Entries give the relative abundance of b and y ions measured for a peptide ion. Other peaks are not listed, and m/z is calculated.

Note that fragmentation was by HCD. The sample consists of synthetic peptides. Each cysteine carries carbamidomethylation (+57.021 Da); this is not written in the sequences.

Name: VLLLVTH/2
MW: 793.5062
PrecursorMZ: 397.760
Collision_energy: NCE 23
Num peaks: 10
156.077 150 y1
213.160 490 b2
257.124 230 y2
291.684 50 y5++
326.244 80 b3
348.226 40 y6++
356.193 160 y3
469.277 310 y4
582.361 999 y5
695.445 190 y6

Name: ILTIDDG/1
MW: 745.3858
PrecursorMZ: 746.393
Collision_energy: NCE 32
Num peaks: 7
191.066 107 y2
227.175 963 b2
306.093 333 y3
328.223 999 b3
419.177 95 y4
520.225 131 y5
556.334 48 b5

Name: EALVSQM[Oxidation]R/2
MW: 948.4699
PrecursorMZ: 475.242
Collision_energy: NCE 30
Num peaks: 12
175.119 30 y1
201.087 320 b2
269.126 10 y4++
314.171 140 b3
318.660 50 y5++
322.154 30 y2
375.202 20 y6++
450.213 110 y3
537.245 999 y4
636.313 450 y5
749.397 150 y6
820.435 20 y7

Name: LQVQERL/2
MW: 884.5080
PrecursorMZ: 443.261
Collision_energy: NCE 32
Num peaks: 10
132.102 30 y1
242.150 280 b2
288.203 60 y2
341.218 10 b3
377.714 140 b6++
417.246 90 y3
545.304 310 y4
644.373 999 y5
754.421 30 b6
772.431 200 y6

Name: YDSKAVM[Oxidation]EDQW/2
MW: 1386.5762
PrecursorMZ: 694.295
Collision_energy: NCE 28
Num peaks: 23
205.097 999 y1
279.098 569 b2
333.156 266 y2
366.130 101 b3
406.186 63 b7++
448.183 63 y3
470.708 63 b8++
494.225 114 b4
528.221 405 b9++
565.262 266 b5
577.225 51 y4
592.250 139 b10++
664.330 582 b6
724.261 126 y5
811.365 303 b7
823.329 25 y6
894.366 25 y7
940.408 202 b8
1022.461 25 y8
1055.435 480 b9
1109.493 139 y9
1183.494 417 b10
1224.520 51 y10

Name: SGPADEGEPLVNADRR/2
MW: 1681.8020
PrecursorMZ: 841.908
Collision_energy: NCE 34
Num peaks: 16
175.119 480 y1
242.114 150 b3
313.151 60 b4
331.220 549 y2
428.178 50 b5
470.770 360 y8++
535.291 70 y9++
563.802 360 y10++
628.323 999 y11++
685.837 80 y12++
743.284 90 b8
769.882 230 y14++
798.392 130 y15++
940.532 170 y8
1126.596 100 y10
1352.596 70 b14

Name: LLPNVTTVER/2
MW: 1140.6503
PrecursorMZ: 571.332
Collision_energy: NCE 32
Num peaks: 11
175.119 40 y1
227.175 90 b2
304.162 30 y2
403.230 40 y3
458.248 999 y8++
504.278 160 y4
514.790 30 y9++
605.325 350 y5
704.394 260 y6
818.437 250 y7
915.489 509 y8

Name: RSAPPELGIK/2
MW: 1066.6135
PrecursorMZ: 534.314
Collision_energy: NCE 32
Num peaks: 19
147.113 500 y1
244.140 20 b2
255.145 50 b5++
260.197 140 y2
315.178 90 b3
317.218 230 y3
319.666 50 b6++
376.208 100 b7++
404.719 150 b8++
412.230 40 b4
430.302 300 y4
638.326 799 b6
656.398 40 y6
751.410 190 b7
753.451 100 y7
808.431 999 b8
824.488 40 y8
911.520 50 y9
921.515 380 b9

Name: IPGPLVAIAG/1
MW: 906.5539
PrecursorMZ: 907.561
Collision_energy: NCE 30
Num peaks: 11
211.144 202 b2
268.166 128 b3
365.218 819 b4
478.302 191 b5
577.371 500 b6
640.403 53 y7
648.408 999 b7
697.424 53 y8
761.492 425 b8
794.477 319 y9
832.529 170 b9